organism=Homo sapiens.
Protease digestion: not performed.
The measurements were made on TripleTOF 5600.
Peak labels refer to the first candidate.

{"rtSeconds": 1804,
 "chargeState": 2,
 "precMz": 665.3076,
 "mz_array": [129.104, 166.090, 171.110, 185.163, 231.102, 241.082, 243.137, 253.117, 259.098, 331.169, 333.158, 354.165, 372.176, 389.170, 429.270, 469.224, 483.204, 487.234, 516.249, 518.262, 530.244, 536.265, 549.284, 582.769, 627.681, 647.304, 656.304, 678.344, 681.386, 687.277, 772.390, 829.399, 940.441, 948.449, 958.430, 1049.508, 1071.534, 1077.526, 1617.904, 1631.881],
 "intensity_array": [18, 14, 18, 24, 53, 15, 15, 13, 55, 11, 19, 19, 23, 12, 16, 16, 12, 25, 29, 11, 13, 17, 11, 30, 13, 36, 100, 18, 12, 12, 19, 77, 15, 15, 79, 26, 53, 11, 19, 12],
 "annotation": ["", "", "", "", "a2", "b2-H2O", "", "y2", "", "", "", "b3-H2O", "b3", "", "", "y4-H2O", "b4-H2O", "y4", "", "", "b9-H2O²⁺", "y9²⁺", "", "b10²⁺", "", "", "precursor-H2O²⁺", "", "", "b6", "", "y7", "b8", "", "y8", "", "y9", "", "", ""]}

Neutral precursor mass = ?
1328.601 Da, which is the difference m/z − 1.00728 multiplied by 2.

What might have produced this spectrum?
EELEGERPHSF
Confidence: near certain, 99%
Runners-up: none

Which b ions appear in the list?
b3, b6, b8 and b10.

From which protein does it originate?
U4/U6.U5 tri-snRNP-associated protein 1 (SART1, O43290), residues 339 to 349.

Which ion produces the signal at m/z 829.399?
m/z: 829.399 | Ion: y7 | Description: the last 7 residues (GERPHSF), charge 1+